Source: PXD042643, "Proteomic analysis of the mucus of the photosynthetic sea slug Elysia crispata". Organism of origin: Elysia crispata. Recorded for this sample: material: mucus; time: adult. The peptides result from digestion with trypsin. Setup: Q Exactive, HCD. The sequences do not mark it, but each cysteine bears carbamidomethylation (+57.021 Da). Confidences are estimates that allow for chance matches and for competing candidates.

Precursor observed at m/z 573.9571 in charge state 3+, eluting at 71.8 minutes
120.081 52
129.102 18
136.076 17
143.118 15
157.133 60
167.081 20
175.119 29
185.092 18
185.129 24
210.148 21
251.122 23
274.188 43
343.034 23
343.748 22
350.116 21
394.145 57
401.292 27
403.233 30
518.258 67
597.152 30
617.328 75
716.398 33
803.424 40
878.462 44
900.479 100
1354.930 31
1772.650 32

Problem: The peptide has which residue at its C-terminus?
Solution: Arginine (R)

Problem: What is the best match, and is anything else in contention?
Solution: AIFMDLEPSVVDEVR
Estimated confidence: 99%

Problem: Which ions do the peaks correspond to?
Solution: y8 900.479, y5 617.328, y4 518.258, a2 157.133, internal FMD 394.145, imm. F 120.081, y2 274.188, y7 803.424, y6 716.398, y3 403.233, y1 175.119, b2 185.129, y4-NH3++ 251.122, internal PS-H2O 167.081, internal PS 185.092

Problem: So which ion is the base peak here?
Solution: The ion y8 accounts for m/z 900.479: the last 8 residues (PSVVDEVR), charge 1+.

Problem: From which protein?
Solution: Tubulin alpha chain (RRG08_048974, A0AAE1CWE7), residues 65 to 79.

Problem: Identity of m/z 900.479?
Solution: mz=900.479; ion=y8; description=the last 8 residues (PSVVDEVR), charge 1+